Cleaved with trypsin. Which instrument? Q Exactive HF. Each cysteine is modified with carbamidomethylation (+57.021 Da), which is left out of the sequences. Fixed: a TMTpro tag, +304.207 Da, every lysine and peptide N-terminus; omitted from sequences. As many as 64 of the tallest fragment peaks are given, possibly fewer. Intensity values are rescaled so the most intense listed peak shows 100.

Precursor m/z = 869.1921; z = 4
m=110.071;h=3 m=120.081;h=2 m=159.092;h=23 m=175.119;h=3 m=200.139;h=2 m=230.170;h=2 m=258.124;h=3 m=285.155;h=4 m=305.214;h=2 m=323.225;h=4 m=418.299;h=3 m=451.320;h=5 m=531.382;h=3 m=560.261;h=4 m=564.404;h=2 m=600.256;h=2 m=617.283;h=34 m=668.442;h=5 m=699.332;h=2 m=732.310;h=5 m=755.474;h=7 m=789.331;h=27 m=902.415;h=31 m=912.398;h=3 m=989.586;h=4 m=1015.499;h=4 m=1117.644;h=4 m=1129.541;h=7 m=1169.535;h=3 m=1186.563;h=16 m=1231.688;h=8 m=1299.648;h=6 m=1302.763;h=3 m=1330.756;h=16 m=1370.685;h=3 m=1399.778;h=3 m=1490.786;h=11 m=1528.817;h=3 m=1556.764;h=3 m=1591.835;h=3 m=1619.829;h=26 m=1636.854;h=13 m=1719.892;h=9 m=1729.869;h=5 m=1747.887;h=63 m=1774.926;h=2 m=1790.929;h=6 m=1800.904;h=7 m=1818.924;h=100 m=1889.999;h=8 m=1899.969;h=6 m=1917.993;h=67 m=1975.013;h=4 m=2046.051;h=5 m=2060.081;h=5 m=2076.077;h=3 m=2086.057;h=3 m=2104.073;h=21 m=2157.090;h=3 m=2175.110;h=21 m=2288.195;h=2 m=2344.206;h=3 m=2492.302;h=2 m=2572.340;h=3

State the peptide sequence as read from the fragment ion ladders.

A neutral mass of 3472.739 Da follows from the precursor at m/z 869.1921 with charge 4+.

From the C-terminus, the y series, with water plus one proton (19.018) as its origin:
y1 175.119: +156.101 = R
y? 560.261: +385.142 = a gap, not read here
y? 617.283: +57.022 = G
y? 732.310: +115.027 = D
y? 789.331: +57.021 = G
y? 902.415: +113.084 = L/I
y? 1015.499: +113.084 = L/I
y? 1129.541: +114.042 = N
y? 1186.563: +57.022 = G
y? 1299.648: +113.085 = L/I
y? 1370.685: +71.037 = A
y? 1556.764: +186.079 = W
From the final y ion to the whole peptide (MH+): 1916.98 = a gap, not read here

From the N-terminus, the b series, with one proton (1.007) as its origin:
b1 418.299: +417.292 = L/I with the terminal +304.21
b2 531.382: +113.083 = L/I
b3 668.442: +137.060 = H
b4 755.474: +87.032 = S
b6 989.586: +234.112 = maybe A + Y, or F + S, or H + P; order not shown
b7 1117.644: +128.058 = Q
b8 1231.688: +114.044 = N
b9 1330.756: +99.068 = V
b10 1490.786: +160.030 = C(+57.02)
b11 1619.829: +129.043 = E
b12 1747.887: +128.058 = Q
b13 1818.924: +71.037 = A
b14 1917.993: +99.069 = V
b15 2104.073: +186.080 = W
b16 2175.110: +71.037 = A
b17 2288.195: +113.085 = L/I
b? 2572.340: +284.145 = maybe F + H, or Q + R; order not shown

Sequence with mass gaps: LLHS(234.112 Da)QNVCEQAVWALGNLLGDG(385.142 Da)R. L is written for L/I.

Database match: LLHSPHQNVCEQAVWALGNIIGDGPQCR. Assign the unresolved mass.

234.112: PH, 234.112 by calculation
385.142: PQC(+57.02), 385.142 by calculation
Calculated mass 3472.742 Da; observed 3472.739 Da.

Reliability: very strong
Peak labels:
110.071: imm H
159.092: imm W
175.119: y1
258.124: internal-WA
285.155: internal-LGN
305.214: tag ion
418.299: b1
531.382: b2
560.261: y4
600.256: y5-NH3
617.283: y5
668.442: b3
732.310: y6
755.474: b4
789.331: y7
902.415: y8
989.586: b6
1015.499: y9
1117.644: b7
1129.541: y10
1169.535: y11-NH3
1186.563: y11
1231.688: b8
1299.648: y12
1302.763: a9
1330.756: b9
1370.685: y13
1490.786: b10
1556.764: y14
1591.835: a11
1619.829: b11
1719.892: a12
1729.869: b12-H2O
1747.887: b12
1790.929: a13
1800.904: b13-H2O
1818.924: b13
1889.999: a14
1899.969: b14-H2O
1917.993: b14
2076.077: a15
2086.057: b15-H2O
2104.073: b15
2157.090: b16-H2O
2175.110: b16
2288.195: b17
2572.340: b20